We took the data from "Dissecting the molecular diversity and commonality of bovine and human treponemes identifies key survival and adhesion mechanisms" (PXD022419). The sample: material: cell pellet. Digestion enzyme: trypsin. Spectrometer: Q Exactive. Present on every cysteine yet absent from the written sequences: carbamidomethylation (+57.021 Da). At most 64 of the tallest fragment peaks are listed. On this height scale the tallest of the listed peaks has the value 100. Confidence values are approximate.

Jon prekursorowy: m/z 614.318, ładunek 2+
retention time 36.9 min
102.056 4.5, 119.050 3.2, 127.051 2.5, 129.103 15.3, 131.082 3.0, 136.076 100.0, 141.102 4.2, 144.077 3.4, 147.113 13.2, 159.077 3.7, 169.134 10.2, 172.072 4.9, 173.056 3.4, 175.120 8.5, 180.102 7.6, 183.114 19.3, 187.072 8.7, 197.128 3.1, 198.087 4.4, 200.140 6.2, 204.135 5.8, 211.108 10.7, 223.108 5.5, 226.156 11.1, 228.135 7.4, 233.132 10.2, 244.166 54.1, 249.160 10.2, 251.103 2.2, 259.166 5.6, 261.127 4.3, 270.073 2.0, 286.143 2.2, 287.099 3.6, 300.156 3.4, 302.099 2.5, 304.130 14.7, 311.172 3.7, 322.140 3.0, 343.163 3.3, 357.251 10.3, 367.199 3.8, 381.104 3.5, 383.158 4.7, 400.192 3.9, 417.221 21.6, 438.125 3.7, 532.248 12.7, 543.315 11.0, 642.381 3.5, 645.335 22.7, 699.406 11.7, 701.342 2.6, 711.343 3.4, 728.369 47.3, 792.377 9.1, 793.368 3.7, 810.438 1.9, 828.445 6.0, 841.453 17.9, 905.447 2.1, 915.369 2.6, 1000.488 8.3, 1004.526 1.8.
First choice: LNGDEGVGELPK
Chance of being right: 0.99
Intensity explained: 30%
Backbone bonds with an ion: 8 of 11
Neutral mass: 1226.621 Da
Ion assignments: 147.11 (y(1)), 244.17 (y(2)), 357.25 (y(3)), 543.32 (y(5)), 642.38 (y(6)), 699.41 (y(7)), 828.45 (y(8)), 228.14 (b(2)), 129.10 (y(1)-H2O), 226.16 (y(2)-H2O), 810.44 (y(8)-H2O), 211.11 (b(2)-NH3), 383.16 (b(4)-NH3), 200.14 (a(2)), 286.14 (internal-EGV), 287.10 (internal-NGD), 300.16 (internal-GEL), 302.10 (internal-GDE), 343.16 (internal-EGVG), 102.06 (E immonium)
Apparently also in the isolation window: ASYIM[+15.9949]LDNQR (2+, m/z 613.80): 159.08 (b(2)), 175.12 (y(1)), 322.14 (b(3)), 417.22 (y(3)), 532.25 (y(4)), 645.34 (y(5))